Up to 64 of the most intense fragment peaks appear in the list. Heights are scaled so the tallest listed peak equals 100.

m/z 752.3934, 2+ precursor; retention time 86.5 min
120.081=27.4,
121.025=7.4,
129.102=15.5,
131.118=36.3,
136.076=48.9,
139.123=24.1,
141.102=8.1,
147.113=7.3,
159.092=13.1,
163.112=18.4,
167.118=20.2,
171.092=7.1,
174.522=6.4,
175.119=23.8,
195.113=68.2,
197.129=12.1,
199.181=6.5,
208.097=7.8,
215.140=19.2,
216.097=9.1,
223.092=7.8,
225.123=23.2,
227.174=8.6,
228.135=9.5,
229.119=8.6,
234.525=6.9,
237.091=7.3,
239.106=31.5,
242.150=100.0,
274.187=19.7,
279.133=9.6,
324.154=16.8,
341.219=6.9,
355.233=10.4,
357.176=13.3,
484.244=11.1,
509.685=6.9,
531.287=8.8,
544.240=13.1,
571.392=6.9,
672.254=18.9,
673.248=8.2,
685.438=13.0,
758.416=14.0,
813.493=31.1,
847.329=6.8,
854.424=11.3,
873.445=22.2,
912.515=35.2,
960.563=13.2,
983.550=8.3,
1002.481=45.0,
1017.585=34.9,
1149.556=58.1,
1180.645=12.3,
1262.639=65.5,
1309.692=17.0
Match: LQIFEDNLLNER
Posterior probability: 99%
Elemental formula: C66H106N18O22
Theoretical neutral mass: 1502.7729 Da
Mass error: -0.4 ppm
Intensity explained: 37%
Bonds covered: 7 of 11
Protein match: Tubulin-specific chaperone D (TBCD, Q9BTW9)
Position in protein: 1027-1038
Species: Homo sapiens
Measured neutral mass: 1502.772 Da
Specificity: one end was not made by the enzyme
Peak assignments: 242.150 [b2] | 1262.639 [y10] | 1149.556 [y9] | 1002.481 [y8] | 120.081 [immonium F] | 175.119 [y1] | 225.123 [b2-17] | 873.445 [y7] | 758.416 [y6] | 357.176 [internal LNE] | 355.233 [b3] | 531.287 [y4] | 341.219 [internal NLL]

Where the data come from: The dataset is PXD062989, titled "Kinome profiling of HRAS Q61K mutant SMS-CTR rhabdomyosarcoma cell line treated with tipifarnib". Sample organism: Homo sapiens. Conditions of this sample: strain: SMS-CTR; material: rhabdomyosarcoma cell line; genotype: HRAS Q61K mutant; extract: multiplexed kinase inhibitor bead enrichment. Peptides were produced with trypsin as the protease. Fragment spectra were generated by HCD and measured on Q Exactive HF.